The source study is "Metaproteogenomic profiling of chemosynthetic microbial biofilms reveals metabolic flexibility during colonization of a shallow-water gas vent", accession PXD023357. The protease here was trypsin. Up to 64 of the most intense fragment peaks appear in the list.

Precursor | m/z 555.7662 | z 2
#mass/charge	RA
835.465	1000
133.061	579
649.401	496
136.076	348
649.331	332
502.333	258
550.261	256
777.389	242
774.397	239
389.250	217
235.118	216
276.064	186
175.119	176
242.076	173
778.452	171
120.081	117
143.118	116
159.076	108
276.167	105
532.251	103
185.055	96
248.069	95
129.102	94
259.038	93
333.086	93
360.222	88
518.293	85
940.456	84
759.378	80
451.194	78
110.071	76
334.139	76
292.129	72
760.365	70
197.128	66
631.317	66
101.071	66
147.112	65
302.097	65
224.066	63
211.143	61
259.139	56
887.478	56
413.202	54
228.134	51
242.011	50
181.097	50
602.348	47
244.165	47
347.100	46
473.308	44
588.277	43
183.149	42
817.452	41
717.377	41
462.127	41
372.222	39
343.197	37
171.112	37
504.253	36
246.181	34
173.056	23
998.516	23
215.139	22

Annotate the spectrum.
120.081  imm(F)
175.119  y1
248.069  a2
259.139  y2-NH3
276.064  b2
276.167  y2
333.086  b3
334.139  int GEF
347.100  int C[+57.0215]GE
372.222  y3-NH3
389.250  y3
462.127  b4
502.333  y4
649.401  y5
817.452  y7-H2O
835.465  y7

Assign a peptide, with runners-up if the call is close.
- DC[+57.0215]GEFILTR, firm, 99%

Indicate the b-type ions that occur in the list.
b2, b3 and b4.

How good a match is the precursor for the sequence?
We calculate m/z 555.7660, so the error is +0.3 ppm.

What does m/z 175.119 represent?
The ion at m/z 175.119 is y1, corresponding to the last residue (R), charge 1+.